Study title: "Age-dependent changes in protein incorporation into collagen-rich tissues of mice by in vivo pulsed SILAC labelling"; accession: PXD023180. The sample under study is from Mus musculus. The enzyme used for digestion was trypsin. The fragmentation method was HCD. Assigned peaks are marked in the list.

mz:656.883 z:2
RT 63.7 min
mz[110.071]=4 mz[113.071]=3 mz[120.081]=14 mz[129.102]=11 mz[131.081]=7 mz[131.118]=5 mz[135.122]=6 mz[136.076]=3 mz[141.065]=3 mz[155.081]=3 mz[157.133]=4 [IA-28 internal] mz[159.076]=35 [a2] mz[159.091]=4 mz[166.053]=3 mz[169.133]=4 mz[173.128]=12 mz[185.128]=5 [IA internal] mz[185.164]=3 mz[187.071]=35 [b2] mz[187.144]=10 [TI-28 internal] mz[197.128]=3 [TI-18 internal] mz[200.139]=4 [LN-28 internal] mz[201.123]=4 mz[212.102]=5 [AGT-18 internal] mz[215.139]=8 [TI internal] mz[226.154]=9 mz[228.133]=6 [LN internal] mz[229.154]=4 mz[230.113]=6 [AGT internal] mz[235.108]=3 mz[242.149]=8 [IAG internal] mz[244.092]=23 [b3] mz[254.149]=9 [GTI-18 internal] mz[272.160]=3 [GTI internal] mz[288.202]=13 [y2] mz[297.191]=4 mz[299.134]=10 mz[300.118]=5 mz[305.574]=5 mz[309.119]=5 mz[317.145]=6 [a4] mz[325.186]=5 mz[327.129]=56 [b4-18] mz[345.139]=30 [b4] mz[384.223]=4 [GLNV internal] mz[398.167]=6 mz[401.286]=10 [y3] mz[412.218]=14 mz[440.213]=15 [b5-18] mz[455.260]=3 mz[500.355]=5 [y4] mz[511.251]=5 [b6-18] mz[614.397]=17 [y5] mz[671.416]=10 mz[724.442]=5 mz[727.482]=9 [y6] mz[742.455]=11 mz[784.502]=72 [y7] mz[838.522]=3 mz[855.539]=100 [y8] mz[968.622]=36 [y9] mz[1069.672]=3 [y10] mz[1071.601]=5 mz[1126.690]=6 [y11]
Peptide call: DAGTIAGLNVLRI
Match confidence: 99%
Chemical formula: C57H101N17O18
Calculated mass: 1311.7510 Da
Intensity explained: 73%
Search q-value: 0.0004
Precursor neutral mass: 1311.751 Da
Termini: one end was not made by the enzyme